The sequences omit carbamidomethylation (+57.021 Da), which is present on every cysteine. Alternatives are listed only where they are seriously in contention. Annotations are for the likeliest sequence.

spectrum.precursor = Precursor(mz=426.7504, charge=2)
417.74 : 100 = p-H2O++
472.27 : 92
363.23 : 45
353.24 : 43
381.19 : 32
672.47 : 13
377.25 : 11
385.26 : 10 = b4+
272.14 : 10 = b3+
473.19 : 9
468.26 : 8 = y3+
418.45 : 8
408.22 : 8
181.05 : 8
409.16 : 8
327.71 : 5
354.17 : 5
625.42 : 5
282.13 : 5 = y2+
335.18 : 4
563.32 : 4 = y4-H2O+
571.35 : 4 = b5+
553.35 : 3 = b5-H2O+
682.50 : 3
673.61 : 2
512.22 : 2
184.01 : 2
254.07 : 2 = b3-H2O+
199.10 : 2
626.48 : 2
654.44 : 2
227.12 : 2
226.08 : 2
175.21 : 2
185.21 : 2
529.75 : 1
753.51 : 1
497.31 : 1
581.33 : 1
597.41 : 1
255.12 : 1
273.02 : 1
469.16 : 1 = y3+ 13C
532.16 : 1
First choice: ALSLWPR[Label:13C(6)15N(4)] 0.25

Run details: The sample under study is from Homo sapiens. Proteins were subjected to digestion with trypsin. Recorded on LTQ Orbitrap Elite. Fragment m/z values are accurate only to about 0.5.